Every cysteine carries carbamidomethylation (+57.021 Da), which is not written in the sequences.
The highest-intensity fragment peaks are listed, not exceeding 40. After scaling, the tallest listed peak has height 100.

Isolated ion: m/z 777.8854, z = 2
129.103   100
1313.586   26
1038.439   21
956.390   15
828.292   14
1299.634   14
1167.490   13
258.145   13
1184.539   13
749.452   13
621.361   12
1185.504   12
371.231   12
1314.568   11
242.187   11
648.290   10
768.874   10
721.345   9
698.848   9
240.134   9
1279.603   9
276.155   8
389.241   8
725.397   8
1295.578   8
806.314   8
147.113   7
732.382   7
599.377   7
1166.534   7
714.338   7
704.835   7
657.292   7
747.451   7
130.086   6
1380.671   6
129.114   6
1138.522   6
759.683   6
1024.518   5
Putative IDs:
  LKECCDKPLLEK with a sodium ion in place of a proton (+21.982 Da) (unlocalised) (90%)
Protein: Albumin (ALB, P02769); Organism: Bos taurus; Precursor neutral mass: 1553.756 Da
Annotation:
mz,ion
147.11,y1
276.16,y2
389.24,y3
599.38,y5
1024.52,y8
1184.54,y9
1313.59,y10
657.29,y10(2+)
721.35,y11(2+)
242.19,b2
371.23,b3
828.29,b6
956.39,b7
1166.53,b9
1279.60,b10
704.84,b11(2+)
129.10,y1-H2O
130.09,y1-NH3
258.15,y2-H2O
1295.58,y10-H2O
648.29,y10-H2O(2+)
768.87,parent-H2O(2+)

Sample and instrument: Organism of origin: Plasmodium falciparum 3D7. Saponin-isolated parasites lysed in NP-40 buffer, anti-HA immunoprecipitation with protein A/G beads, SDS elution, in-gel stacking, trypsin digestion; LC-MS/MS on Q Exactive HF with HCD fragmentation. Sample conditions: material: asexual blood-stage parasites (saponin-isolated); genotype: PfCullin-2-cDDHA knock-in (HA-tagged); treatment: bait PfCullin-2-HA; extract: anti-HA immunoprecipitate. Enzymatic digestion was performed using trypsin. Run on Q Exactive HF, fragmented with HCD.